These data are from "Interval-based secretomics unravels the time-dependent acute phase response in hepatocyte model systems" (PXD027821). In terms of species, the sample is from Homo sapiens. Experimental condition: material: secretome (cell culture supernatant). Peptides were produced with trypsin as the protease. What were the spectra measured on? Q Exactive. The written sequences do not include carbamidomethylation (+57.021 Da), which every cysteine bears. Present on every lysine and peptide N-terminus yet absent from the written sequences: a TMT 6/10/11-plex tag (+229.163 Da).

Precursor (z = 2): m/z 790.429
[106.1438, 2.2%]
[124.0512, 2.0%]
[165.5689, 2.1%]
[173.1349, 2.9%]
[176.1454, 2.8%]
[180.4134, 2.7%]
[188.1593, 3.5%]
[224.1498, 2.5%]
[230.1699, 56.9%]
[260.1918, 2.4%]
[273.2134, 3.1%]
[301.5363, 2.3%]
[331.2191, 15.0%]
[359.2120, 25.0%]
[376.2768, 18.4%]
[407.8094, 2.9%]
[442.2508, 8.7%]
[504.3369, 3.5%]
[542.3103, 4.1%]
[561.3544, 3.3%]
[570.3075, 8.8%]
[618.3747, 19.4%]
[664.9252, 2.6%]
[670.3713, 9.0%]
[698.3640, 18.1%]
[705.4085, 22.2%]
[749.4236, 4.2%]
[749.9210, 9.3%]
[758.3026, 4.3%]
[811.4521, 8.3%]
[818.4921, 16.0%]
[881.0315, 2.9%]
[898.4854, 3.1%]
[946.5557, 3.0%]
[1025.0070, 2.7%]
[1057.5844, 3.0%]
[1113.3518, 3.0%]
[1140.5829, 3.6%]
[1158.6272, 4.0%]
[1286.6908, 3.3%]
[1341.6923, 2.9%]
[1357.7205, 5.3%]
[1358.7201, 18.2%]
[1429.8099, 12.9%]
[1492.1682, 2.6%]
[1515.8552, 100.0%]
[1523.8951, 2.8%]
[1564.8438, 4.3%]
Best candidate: EM(ox)QQLSGGQK
Estimated probability: 99%
Competing matches: none
Modified residues: oxidation on M2
Theoretical neutral mass: 1578.8441 Da
Explained intensity: 51%
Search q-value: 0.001
Protein's organism: Homo sapiens
Measured neutral mass: 1578.843 Da
Residues the ladder does not order: M2-Q3
Ions assigned: y1 +K at 376.2768; y2 +Q at 504.3369; y3 +G at 561.3544; y4 +G at 618.3747; y5 +S at 705.4085; y6 +L at 818.4921; y7 +Q at 946.5557; b1 +E at 359.2120; y8-NH3 at 1057.5844; b2-CH4SO at 442.2508; b3-CH4SO at 570.3075; b4-CH4SO at 698.3640; b5-CH4SO at 811.4521; b6-CH4SO at 898.4854; b9-CH4SO at 1140.5829; a1 at 331.2191; intact tag at 230.1699